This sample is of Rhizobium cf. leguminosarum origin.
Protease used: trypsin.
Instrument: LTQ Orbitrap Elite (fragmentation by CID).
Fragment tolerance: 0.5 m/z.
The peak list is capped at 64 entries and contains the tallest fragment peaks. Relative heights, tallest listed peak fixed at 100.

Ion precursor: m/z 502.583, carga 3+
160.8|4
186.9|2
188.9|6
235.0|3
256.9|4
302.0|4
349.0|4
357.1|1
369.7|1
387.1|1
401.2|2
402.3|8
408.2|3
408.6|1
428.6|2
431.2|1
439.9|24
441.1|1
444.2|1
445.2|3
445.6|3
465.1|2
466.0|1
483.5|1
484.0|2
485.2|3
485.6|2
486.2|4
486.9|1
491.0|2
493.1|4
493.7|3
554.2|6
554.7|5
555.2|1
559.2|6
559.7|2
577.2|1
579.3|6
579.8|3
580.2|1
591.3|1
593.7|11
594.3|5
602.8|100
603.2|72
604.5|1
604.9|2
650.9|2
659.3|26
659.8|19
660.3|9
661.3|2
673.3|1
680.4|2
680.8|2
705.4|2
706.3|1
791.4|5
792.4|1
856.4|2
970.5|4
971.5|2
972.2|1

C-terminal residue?
K (lysine).

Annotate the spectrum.
  349.0 y3
  705.4 y7
  970.5 y9
  485.6 y9²⁺
  554.2 y10²⁺
  602.8 y11²⁺
  402.3 y11³⁺
  659.3 y12²⁺
  439.9 y12³⁺
  188.9 b2
  302.0 b3
  465.1 b9²⁺
  579.3 b11²⁺
  680.4 b13²⁺
  559.2 y5-H2O
  593.7 y11-H2O²⁺
  706.3 y7 M+1
  971.5 y9 M+1

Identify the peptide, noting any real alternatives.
{"GMIPHHQGAIDMAK": "99%"}

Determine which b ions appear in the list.
b2, b3, b9, b11 and b13.

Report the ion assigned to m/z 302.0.
The signal at m/z 302.0 corresponds to b3, namely the first 3 residues (GMI), charge 1+.

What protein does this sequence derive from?
Uncharacterized protein (DUF305 family) (GGI64_002398, A0A7Z0IXZ7, Rhizobium leguminosarum), residues 68 to 81; the same sequence is also encoded elsewhere (other genes: 2).

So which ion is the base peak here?
m/z 602.8 represents y11²⁺, namely the last 11 residues (PHHQGAIDMAK), charge 2+.